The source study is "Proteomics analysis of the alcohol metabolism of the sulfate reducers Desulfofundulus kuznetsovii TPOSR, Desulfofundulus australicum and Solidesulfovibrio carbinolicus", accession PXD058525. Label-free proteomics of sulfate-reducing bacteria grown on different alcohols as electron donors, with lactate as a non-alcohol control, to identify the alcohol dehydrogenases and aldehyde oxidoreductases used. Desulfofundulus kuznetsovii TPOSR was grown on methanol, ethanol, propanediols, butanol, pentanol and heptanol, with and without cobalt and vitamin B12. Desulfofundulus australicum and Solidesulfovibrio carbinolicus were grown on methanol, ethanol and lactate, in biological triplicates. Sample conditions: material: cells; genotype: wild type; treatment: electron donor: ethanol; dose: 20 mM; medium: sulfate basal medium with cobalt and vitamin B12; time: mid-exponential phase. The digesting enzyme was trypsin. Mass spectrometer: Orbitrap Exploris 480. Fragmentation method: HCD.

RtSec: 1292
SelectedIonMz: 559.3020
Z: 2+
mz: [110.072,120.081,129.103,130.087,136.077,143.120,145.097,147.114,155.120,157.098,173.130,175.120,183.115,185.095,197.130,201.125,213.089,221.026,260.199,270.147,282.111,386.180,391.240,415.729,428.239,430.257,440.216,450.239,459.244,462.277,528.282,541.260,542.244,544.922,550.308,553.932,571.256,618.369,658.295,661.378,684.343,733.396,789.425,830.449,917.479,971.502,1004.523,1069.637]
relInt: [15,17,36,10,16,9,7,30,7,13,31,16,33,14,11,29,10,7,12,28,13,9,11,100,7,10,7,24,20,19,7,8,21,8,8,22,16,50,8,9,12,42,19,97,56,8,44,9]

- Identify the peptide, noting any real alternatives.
  LSSPDGVAMIK (confidence 99%)

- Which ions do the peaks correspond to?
  * 415.729 = y8^2+
* 830.449 = y8
* 917.479 = y9
* 618.369 = y6
* 1004.523 = y10
* 733.396 = y7
* 129.103 = y1-H2O
* 183.115 = b2-H2O
* 173.130 = a2
* 147.114 = y1
* 201.125 = b2
* 270.147 = b3-H2O
* 450.239 = y9-H2O^2+
* 459.244 = y9^2+
* 462.277 = y4
* 571.256 = int PDGVAM
* 185.095 = int SP
* 157.098 = int GV
* 260.199 = y2
* 391.240 = y3
* 213.089 = int PD
* 130.087 = y1-NH3
* 971.502 = b10
* 440.216 = int PDGVA

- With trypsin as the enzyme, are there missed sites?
  Count: 0.

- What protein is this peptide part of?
  Heterodisulfide reductase subunit A (C3Y92_17695, A0A4P6HU23, Solidesulfovibrio carbinolicus), residues 44 to 54.

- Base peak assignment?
  m/z: 415.729 | Ion: y8^2+ | Description: the last 8 residues (PDGVAMIK), charge 2+

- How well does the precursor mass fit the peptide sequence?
  From the calculated m/z, 559.2997, an error of +4.1 ppm follows.